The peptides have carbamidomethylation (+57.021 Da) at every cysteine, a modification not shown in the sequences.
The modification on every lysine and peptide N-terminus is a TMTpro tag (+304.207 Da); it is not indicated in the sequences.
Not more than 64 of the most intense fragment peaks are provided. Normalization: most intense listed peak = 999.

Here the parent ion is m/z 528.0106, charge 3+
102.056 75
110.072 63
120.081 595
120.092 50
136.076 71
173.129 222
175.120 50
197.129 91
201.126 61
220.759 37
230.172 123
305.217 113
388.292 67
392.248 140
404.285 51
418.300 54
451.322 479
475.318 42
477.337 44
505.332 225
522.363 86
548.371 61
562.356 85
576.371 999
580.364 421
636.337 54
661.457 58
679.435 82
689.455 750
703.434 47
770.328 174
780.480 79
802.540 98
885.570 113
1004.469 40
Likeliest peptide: SLALLTVEK - firm, 99%
Modifications: only the fixed ones
Elemental formula: C60[13C]14H130N12[15N]4O20
Error: +6.4 ppm
Backbone bonds with an ion: 8 of 8
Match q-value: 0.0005
Protein match: Ubiquitin carboxyl-terminal hydrolase 19 (Usp19, Q3UJD6)
Residues the ladder does not order: none
Fragment annotation: 451.322 (y1), 580.364 (y2), 679.435 (y3), 780.480 (y4), 392.248 (b1), 505.332 (b2), 576.371 (b3), 689.455 (b4), 802.540 (b5), 562.356 (y2-H2O), 885.570 (b6-H2O), 477.337 (a2), 548.371 (a3), 661.457 (a4), 173.129 (TV-CO internal), 201.126 (TV internal), 102.056 (immonium E), 305.217 (whole tag)

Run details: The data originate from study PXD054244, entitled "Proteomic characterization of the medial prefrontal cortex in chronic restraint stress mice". In terms of species, the sample is from Mus musculus. The sample: material: medial prefrontal cortex. enzyme=trypsin. Data were collected on Orbitrap Fusion Lumos.